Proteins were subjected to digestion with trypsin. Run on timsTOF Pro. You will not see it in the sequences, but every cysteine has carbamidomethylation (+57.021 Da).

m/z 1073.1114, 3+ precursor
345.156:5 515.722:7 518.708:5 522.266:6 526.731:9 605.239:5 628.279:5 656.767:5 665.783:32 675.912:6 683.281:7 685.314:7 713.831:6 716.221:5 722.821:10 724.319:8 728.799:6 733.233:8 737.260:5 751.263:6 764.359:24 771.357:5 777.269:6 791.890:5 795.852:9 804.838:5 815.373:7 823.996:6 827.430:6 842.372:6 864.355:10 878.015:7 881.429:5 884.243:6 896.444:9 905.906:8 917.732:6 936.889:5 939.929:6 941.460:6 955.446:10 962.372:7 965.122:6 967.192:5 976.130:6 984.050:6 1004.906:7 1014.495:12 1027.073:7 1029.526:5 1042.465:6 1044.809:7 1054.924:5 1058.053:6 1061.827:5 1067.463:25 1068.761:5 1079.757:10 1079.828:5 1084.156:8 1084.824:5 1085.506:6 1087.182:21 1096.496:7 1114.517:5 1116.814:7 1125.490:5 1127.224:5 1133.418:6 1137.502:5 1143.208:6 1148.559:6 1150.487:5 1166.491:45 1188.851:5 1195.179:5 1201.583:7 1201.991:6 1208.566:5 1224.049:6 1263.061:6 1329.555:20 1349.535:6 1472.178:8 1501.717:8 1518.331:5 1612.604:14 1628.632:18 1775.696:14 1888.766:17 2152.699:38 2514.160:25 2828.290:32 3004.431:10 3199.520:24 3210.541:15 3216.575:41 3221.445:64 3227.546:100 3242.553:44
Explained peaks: y4 at 522.266, y7 +GNA at 764.359, y9 2+ +CQ at 526.731, y11 +GG at 1166.491, y12 +Y at 1329.555, b12 at 1628.632, b13 +F at 1775.696, b14 +I at 1888.766, y12-NH3 2+ at 656.767
Possible identities: {"YYYNTFTEQCEEFIYGGCQGNANNFK": "good, 90%"}
Chemical formula: C143H193N35O47S2
Theoretical neutral mass: 3216.3230 Da
Precursor mass error: -3.3 ppm
Matched intensity: 14%
From protein: BPTI/Kunitz inhibitor domain-containing protein (GSONMT00020253001, A0A060YTG0)
Residues: 44-69
Observed mass: 3216.312 Da
Order taken from the database: Y1-E12, C18-Q19, G20-A22, N23-K26